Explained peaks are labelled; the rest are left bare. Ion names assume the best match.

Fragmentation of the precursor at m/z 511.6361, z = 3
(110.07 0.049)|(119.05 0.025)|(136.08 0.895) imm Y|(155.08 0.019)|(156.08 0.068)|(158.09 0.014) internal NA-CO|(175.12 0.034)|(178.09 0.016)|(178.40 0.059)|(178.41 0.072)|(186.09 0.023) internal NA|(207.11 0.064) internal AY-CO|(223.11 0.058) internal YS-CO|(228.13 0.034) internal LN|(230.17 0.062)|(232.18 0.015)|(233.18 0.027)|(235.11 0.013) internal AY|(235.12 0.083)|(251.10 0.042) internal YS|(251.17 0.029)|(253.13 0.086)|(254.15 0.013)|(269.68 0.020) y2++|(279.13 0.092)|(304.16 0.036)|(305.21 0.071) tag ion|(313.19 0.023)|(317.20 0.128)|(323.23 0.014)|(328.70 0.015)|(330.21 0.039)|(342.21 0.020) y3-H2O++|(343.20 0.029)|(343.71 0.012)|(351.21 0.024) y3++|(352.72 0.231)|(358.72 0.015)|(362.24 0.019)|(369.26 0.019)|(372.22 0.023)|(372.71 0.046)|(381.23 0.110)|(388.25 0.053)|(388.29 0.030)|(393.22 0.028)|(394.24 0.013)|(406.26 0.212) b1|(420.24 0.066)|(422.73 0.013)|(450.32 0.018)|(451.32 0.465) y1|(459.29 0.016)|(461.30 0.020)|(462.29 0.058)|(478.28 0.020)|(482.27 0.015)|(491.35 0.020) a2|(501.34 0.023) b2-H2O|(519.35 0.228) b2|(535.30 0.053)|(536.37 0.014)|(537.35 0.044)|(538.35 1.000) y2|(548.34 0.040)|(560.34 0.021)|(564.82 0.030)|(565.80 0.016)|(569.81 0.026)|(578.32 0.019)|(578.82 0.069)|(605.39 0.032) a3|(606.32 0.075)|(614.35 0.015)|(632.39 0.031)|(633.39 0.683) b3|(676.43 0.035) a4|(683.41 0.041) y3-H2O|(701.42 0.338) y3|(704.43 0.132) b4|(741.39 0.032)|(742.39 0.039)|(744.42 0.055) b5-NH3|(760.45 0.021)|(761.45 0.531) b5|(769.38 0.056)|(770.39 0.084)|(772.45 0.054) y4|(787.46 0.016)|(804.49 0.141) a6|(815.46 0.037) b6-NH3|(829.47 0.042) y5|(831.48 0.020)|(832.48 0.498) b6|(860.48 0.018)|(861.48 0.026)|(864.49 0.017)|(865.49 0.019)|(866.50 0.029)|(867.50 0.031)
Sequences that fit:
1) (+304.21)-TLNAGAYSK(+304.21): 99%
PTMs: a TMTpro tag on the N-terminus and a TMTpro tag on K9 | Calculated mass: 1531.8855 Da | Bond coverage: 8 of 8 | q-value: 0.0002 | Protein match: Palmitoyl-protein thioesterase 1 (PPT1, P50897) | Taxon: Homo sapiens | Observed mass: 1531.886 Da | Residues whose order the peaks leave open: none

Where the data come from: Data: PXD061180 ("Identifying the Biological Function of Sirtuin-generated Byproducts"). Sample species: Homo sapiens. The protease used was trypsin. The mass spectrometer used was Orbitrap Fusion Lumos, with HCD as the fragmentation method.